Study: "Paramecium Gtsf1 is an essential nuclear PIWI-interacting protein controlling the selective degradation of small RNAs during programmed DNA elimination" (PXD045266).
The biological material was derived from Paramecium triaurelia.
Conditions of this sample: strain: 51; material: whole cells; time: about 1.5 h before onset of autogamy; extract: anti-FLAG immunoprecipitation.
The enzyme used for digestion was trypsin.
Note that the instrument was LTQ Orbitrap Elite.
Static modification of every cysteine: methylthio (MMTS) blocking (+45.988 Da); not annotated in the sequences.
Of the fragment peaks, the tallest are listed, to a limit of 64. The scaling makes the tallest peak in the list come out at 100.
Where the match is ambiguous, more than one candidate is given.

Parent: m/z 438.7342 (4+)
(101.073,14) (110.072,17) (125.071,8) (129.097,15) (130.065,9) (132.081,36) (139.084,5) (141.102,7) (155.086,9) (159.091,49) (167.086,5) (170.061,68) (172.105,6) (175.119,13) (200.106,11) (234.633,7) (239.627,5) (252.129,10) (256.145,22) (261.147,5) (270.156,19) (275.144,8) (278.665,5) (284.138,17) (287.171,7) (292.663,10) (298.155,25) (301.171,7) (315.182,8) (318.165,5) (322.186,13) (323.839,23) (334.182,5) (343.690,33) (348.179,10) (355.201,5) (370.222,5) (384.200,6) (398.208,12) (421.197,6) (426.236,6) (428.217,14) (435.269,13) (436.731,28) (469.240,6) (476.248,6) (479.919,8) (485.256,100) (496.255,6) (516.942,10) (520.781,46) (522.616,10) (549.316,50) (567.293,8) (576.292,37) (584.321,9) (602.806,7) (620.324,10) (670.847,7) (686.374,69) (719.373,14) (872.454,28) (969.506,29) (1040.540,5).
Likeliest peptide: WKPTAQAPWHNIFR
Assignment confidence: 50%
Alternatives: WKPTAQAPWHNLFR, probability 50%
The I/L forms fit the peaks equally well.
Observed mass: 1750.908 Da
Peak assignments, taking the likeliest candidate: 110.072: Imm-H, 159.091: Imm-W, 175.119: y1, 256.145: internal PW-28, 284.138: internal PW, 292.663: b5^2+, 298.155: b2-17, 315.182: b2, 322.186: y2, 323.839: y7^3+, 343.690: y5^2+, 348.179: b6-17^2+, 421.197: internal PWH, 428.217: y6-17^2+, 435.269: y3, 436.731: y6^2+, 469.240: internal PTAQA, 479.919: y12^3+, 485.256: y7^2+, 496.255: b4-17, 520.781: y8^2+, 522.616: y13^3+, 549.316: y4, 567.293: b5-17, 576.292: y9-17^2+, 584.321: b5, 620.324: y10^2+, 670.847: y11^2+, 686.374: y5, 719.373: y12^2+, 872.454: y6, 969.506: y7, 1040.540: y8